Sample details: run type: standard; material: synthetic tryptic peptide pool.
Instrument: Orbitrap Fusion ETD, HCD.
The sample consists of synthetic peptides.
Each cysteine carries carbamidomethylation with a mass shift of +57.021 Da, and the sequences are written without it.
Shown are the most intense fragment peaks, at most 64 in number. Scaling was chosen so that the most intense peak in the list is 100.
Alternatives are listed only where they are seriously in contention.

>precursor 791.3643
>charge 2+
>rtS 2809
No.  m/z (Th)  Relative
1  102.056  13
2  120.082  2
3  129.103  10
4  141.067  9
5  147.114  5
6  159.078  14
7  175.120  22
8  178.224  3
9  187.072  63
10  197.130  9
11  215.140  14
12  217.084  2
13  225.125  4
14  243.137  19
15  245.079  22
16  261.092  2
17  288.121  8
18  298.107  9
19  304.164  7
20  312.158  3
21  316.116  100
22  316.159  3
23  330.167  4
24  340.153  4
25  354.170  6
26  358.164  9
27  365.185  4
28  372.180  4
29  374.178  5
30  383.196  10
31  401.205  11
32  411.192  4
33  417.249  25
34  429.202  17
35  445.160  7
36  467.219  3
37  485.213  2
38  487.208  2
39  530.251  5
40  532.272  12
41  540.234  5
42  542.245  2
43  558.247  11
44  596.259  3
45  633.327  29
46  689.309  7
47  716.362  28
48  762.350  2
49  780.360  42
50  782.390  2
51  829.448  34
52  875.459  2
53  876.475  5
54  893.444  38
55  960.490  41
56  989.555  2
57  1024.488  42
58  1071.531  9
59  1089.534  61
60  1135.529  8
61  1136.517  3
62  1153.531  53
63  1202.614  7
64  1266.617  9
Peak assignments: {"y1 +R": 175.120, "y2 +E": 304.164, "y3 +L": 417.249, "y4 +D": 532.272, "y5 +T": 633.327, "y6 +M(+15.99)": 780.360, "y7 +I": 893.444, "y8 +M": 1024.488, "y9 +E": 1153.531, "y10 +I": 1266.617, "b2 +AD": 187.072, "b3 +E": 316.116, "b4 +I": 429.202, "b5 +E": 558.247, "y6-CH4SO": 716.362, "y6-H2O": 762.350, "y7-CH4SO": 829.448, "y8-CH4SO": 960.490, "y9-CH4SO": 1089.534, "y9-H2O": 1135.529, "y10-CH4SO": 1202.614, "b3-H2O": 298.107, "b4-H2O": 411.192, "b5-H2O": 540.234, "a2": 159.078, "a3": 288.121, "a4": 401.205, "a5": 530.251, "internal EI-CO": 215.140, "internal TD": 217.084, "internal EI-H2O": 225.125, "internal EI": 243.137, "internal DE": 245.079, "internal EM": 261.092, "internal TDL-H2O": 312.158, "internal TDL": 330.167, "internal DEI-H2O": 340.153, "internal EIE-H2O": 354.170, "internal DEI": 358.164, "internal EIE": 372.180, "internal IEM": 374.178, "internal DEIE": 487.208, "imm(E)": 102.056, "y9-H2O M+1": 1136.517}
Possible identities: {"ADEIEMIM(+15.99)TDLER": "99%"}
Modified residues: oxidation on M8
Error: +5.0 ppm
Share of listed intensity explained: 89%
Backbone bonds with an ion: 11 of 12
Residues the ladder does not order: A1-D2